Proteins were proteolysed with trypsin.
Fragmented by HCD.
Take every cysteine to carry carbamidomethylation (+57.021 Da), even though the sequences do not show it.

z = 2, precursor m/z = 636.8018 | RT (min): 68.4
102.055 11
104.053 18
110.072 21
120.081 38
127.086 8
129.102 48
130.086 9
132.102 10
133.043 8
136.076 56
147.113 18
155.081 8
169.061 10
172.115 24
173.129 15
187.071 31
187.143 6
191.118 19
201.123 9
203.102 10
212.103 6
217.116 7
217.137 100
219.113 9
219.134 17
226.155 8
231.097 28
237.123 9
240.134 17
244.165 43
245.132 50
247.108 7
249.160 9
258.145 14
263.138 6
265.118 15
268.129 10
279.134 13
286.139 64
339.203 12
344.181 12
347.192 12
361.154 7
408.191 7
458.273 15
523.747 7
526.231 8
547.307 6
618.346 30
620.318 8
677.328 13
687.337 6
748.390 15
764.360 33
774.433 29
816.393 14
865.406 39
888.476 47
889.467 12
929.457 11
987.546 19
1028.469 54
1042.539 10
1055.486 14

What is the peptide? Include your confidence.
{"MLYTSGSTGMPK": 0.99}

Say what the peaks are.
ion	m/z
y_1 +K	147.11
y_2 +P	244.17
y_7	677.33
y_8 +S	764.36
y_9 +T	865.41
y_10 +Y	1028.47
b_2 +ML	245.13
b_3 +Y	408.19
y_1-18	129.10
y_1-17	130.09
y_2-18	226.16
a_2	217.14
imm M	104.05
imm Y	136.08